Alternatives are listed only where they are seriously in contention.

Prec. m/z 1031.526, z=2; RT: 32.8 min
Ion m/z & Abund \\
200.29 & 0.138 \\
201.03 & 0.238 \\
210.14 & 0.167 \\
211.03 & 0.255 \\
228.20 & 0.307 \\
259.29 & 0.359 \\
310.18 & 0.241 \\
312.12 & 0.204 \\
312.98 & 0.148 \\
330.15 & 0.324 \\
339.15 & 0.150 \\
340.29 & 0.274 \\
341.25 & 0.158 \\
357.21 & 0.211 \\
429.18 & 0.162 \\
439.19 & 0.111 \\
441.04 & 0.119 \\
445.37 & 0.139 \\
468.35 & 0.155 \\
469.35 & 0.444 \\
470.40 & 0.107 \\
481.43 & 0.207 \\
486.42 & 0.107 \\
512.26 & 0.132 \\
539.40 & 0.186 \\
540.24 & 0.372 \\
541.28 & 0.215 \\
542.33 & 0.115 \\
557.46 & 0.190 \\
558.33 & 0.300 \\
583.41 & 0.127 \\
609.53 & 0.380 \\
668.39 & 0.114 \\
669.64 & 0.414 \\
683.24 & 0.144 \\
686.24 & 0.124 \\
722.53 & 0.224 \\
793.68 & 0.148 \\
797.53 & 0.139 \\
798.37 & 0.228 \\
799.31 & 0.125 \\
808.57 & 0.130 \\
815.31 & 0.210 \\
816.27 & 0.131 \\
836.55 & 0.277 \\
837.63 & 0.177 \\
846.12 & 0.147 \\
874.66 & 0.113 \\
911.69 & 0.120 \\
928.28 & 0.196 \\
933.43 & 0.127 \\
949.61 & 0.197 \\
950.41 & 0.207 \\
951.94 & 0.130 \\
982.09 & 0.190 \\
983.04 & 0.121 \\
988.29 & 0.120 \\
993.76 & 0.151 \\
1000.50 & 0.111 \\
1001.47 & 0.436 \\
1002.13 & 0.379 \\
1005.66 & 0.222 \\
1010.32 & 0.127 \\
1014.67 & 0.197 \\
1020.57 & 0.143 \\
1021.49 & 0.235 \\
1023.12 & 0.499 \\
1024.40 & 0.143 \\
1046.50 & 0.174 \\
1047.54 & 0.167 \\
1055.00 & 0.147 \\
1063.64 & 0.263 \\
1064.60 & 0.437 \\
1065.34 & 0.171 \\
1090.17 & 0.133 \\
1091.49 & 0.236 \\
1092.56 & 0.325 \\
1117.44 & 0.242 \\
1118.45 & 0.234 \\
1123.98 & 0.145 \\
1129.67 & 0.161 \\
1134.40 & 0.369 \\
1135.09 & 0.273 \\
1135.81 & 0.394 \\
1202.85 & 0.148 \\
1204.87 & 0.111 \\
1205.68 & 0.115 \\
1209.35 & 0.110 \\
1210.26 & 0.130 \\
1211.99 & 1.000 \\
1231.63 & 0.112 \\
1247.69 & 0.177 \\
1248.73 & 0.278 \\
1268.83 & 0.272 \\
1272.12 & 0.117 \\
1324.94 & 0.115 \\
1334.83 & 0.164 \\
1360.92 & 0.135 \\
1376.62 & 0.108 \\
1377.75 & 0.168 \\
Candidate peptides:
1. QVEEAEELANLNLQK(carb)YK, probability 0.90
Mods: carbamylation on K15
Elemental formula: C89H144N24O32
Explained intensity: 33%
Bond coverage: 14 of 16
Protein: Myosin-4 (unc-54, P02566)
Species: Caenorhabditis elegans
Observed mass: 2061.037 Da
Ions assigned: 200.29 (a2); 210.14 (b2-H2O); 211.03 (b2-NH3); 228.20 (b2); 310.18 (y2); 339.15 (b3-H2O); 340.29 (b3-NH3); 357.21 (b3); 468.35 (b4-H2O); 469.35 (b4-NH3); 470.40 (b4-NH3 isotope); 481.43 (y3); 486.42 (b4); 539.40 (b5-H2O); 540.24 (b5-NH3); 557.46 (b5); 609.53 (y4); 668.39 (b6-H2O); 686.24 (b6); 722.53 (y5); 797.53 (b7-H2O); 798.37 (b7-NH3); 799.31 (b7-NH3 isotope); 815.31 (b7); 816.27 (b7 isotope); 836.55 (y6); 837.63 (y6 isotope); 928.28 (b8); 949.61 (y7); 1063.64 (y8); 1134.40 (y9); 1247.69 (y10); 1376.62 (y11)

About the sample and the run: The sample was taken from Caenorhabditis elegans. Recorded for this sample: strain: N2; genotype: wild type; material: whole worms; time: young adult; extract: amyloid enrichment (water-recovered, NaCl-precipitated insoluble fraction). Digest: trypsin. For these measurements the instrument was Orbitrap Fusion Lumos and fragmentation was done by HCD. Expect fragment mass errors of up to 0.5 m/z.